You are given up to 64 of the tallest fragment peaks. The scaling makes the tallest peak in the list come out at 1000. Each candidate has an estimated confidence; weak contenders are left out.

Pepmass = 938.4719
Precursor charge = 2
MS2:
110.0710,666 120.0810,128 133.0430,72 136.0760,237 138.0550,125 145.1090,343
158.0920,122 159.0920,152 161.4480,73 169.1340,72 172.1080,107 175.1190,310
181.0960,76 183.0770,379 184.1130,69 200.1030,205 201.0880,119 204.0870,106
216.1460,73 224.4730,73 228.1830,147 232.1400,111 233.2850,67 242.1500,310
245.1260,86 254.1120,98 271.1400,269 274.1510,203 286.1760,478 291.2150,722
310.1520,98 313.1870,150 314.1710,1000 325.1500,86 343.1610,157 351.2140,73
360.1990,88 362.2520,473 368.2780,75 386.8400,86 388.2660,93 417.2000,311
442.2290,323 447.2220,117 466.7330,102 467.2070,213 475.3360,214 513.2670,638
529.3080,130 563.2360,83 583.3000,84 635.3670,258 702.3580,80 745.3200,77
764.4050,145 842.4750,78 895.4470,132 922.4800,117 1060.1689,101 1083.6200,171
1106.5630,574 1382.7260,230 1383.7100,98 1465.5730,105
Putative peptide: [Acetyl]-SAIQAAWPSGTEC[Carbamidomethyl]IAK[iTRAQ4plex], 99%
PTMs: acetylation on the N-terminus, carbamidomethylation on C13 and an iTRAQ 4-plex tag on K16; Molecular formula: C79[13C]3H130N21[15N]O26S; Calculated monoisotopic mass: 1874.9318 Da; Precursor error: -1.4 ppm; Intensity explained: 56%; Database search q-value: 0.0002; From protein: Tyrosine-protein kinase CSK (Csk, P41241); Position in protein: 2-17; Precursor neutral mass: 1874.929 Da; Order not shown by the fragments: S1-A2, A6-W7, P8-S9, G10-T11
Assigned peaks:
mz,ion
291.2150,y1
362.2520,y2
475.3360,y3
635.3670,y4
764.4050,y5
922.4800,y7
1106.5630,y9
201.0880,b2
314.1710,b3
442.2290,b4
513.2670,b5
183.0770,b2-H2O
286.1760,a3
172.1080,int. QA-CO
200.1030,int. QA
242.1500,int. IQ
271.1400,int. QAA
313.1870,int. AIQ
343.1610,int. PSGT
133.0430,imm. C(cam)
159.0920,imm. W
145.1090,whole tag

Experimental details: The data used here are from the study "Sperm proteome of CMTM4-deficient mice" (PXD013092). In terms of species, the sample is from Mus musculus. The sample was digested using trypsin. These spectra were measured on Q Exactive.